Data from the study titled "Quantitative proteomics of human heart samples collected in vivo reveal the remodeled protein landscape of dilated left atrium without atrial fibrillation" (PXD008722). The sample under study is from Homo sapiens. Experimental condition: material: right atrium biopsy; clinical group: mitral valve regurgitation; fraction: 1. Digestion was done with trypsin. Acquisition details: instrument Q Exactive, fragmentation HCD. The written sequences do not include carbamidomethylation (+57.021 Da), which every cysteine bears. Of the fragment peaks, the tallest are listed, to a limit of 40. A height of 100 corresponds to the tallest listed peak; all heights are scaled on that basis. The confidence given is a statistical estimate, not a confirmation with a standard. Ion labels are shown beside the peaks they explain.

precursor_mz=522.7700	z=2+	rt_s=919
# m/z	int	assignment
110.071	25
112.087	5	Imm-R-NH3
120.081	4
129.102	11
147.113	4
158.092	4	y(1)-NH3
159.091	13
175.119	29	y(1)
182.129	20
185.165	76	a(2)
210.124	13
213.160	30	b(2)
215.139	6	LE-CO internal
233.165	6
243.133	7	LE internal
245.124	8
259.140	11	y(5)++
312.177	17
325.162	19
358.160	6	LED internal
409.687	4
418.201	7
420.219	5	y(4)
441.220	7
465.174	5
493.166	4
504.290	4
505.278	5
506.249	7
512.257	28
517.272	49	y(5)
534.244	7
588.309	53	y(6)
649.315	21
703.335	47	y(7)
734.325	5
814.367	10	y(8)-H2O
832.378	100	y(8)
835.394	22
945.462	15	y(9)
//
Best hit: VLEDAPSGTR
Confidence: firm, 99%
Could also be: none
Modifications: none
Precursor error: +0.7 ppm
Explained intensity: 63%
Bonds covered: 7 of 9
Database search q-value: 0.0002